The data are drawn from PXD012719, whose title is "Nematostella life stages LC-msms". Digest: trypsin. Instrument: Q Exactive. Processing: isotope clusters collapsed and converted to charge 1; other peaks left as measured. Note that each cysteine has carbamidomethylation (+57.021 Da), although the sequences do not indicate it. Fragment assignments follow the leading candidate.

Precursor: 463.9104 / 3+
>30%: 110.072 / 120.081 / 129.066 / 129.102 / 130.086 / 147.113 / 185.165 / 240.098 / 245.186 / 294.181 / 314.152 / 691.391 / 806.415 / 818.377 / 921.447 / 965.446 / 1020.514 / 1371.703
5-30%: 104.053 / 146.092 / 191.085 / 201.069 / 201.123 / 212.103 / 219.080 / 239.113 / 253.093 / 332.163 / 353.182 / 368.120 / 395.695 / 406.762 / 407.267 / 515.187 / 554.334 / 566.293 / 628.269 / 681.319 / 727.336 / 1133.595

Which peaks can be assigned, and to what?
| m/z | ion |
|---|---|
| 147.113 | y1 |
| 294.181 | y2 |
| 407.267 | y3 |
| 554.334 | y4 |
| 691.391 | y5 |
| 806.415 | y6 |
| 921.447 | y7 |
| 1020.514 | y8 |
| 1133.595 | y9 |
| 129.102 | y1-H2O |
| 130.086 | y1-NH3 |
| 239.113 | b2-H2O |
| 240.098 | b2-NH3 |
| 353.182 | b3-NH3 |
| 566.293 | b5-H2O |
| 681.319 | b6-H2O |
| 818.377 | b7-H2O |
| 965.446 | b8-H2O |
| 253.093 | int(DH) |
| 368.120 | int(DDH) |
| 515.187 | int(DDHF) |
| 110.072 | immonium H |
| 120.081 | immonium F |

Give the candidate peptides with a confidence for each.
QQLVDDHFLFK
Confidence in the match: secure

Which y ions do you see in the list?
y1, y2, y3, y4, y5, y6, y7, y8 and y9.

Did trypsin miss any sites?
Zero.

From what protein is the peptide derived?
Three-domain arginine kinase (I0FXI8), residues 199 to 209 (other genes whose proteins hold it: 2).

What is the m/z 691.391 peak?
m/z 691.391 corresponds to y5, i.e. the last 5 residues (HFLFK), charge 1+.